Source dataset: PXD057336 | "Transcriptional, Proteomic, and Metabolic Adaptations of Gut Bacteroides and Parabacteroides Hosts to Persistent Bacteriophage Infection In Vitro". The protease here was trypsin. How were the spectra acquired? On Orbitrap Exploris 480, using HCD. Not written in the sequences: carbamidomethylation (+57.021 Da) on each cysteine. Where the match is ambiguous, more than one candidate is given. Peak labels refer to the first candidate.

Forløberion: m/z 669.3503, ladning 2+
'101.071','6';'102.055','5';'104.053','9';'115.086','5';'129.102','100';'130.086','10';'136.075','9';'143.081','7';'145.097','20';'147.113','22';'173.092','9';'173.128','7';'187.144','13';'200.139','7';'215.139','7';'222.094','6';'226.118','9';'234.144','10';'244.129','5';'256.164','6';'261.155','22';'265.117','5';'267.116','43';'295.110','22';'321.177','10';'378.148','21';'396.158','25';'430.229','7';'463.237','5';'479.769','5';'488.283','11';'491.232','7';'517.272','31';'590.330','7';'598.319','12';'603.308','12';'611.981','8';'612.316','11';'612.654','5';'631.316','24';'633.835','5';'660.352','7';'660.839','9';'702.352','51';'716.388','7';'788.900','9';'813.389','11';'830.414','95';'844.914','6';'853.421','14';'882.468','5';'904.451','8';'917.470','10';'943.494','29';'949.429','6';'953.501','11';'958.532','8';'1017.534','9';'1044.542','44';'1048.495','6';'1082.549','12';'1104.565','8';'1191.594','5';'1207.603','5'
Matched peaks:
ion	m/z
y1+	147.11
y2+	234.14
y3+	321.18
y7+	882.47
y8+	953.50
y9+	1082.55
y10++	598.32
y11++	633.84
b2+	143.08
b3+	256.16
b8+	904.45
b9+	1017.53
b10+	1104.57
b11+	1191.59
y1-H2O+	129.10
y1-NH3+	130.09
a2+	115.09
prec-H2O++	660.35
prec-NH3++	660.84
immonium E	102.06
immonium Y	136.08
Rank 1: AALEAERYLSSK
P(correct): 0.90
Mods: none | Molecular formula: C58H96N16O20 | Order taken from the database: E6-Y8
Probable second peptide in the scan: TAKEFNEEVKNIDGAVNK/3 at m/z 669.34, with b2+ 173.09, y2+ 261.16, b4+ 430.23, y5+ 488.28, y6+ 603.31, y7+ 716.39, b8+ 949.43, y9+ 958.53, b9+ 1048.50